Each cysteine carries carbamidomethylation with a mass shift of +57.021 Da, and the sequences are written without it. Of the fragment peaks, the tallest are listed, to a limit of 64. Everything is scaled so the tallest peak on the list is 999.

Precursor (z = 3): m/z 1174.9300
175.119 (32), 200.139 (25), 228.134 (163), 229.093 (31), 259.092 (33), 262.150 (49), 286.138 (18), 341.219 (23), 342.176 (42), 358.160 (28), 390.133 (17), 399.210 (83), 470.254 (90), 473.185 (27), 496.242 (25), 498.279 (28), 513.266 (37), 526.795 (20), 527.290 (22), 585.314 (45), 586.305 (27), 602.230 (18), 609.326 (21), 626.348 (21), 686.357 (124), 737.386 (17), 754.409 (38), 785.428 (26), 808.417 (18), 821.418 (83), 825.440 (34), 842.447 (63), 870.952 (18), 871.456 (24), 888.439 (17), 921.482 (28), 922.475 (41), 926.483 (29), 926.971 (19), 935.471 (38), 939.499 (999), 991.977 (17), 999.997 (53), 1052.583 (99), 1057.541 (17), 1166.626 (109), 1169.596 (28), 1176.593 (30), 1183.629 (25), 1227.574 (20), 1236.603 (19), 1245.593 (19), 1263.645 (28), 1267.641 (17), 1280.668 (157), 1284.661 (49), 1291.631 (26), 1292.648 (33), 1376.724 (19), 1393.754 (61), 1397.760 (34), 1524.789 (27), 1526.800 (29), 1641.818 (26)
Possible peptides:
#1 LNIGDLQATKETIEDVEEMLNNLPGVTSVHSR (confident)
PTMs: none; Molecular formula: C149H248N42O54S; Theoretical neutral mass: 3521.7672 Da; Mass error: +0.3 ppm; Share of listed intensity explained: 90%; Bond coverage: 26 of 31; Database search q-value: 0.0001; Protein: 26S proteasome non-ATPase regulatory subunit 13 (Psmd13, Q9WVJ2); Protein positions: 123-154; Residues whose order the peaks leave open: L1-N2, G4-D5, T9-E11, T12-I13
Assignments:
175.119	y1
262.150	y2
399.210	y3
498.279	y4
585.314	y5
686.357	y6
785.428	y7
842.447	y8
939.499	y9
470.254	y9²⁺
1052.583	y10
526.795	y10²⁺
1166.626	y11
1280.668	y12
1393.754	y13
1524.789	y14
228.134	b2
341.219	b3
513.266	b5
626.348	b6
754.409	b7
825.440	b8
1183.629	b11
1397.760	b13
1526.800	b14
1641.818	b15
821.418	b15²⁺
870.952	b16²⁺
935.471	b17²⁺
999.997	b18²⁺
1292.648	b23²⁺
921.482	y9-H2O
922.475	y9-NH3
1263.645	y12-NH3
1376.724	y13-NH3
496.242	b5-NH3
609.326	b6-NH3
737.386	b7-NH3
808.417	b8-NH3
1267.641	b12-NH3
200.139	a2
229.093	internal-NN
259.092	internal-EE
286.138	internal-IGD
342.176	internal-LNN
358.160	internal-IED
390.133	internal-EEM
473.185	internal-EDVE
871.456	b16²⁺ iso1

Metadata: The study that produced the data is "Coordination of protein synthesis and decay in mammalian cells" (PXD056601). Sample: Mus musculus. Proteolytic enzyme: trypsin. Acquired on Orbitrap Exploris 480 with HCD.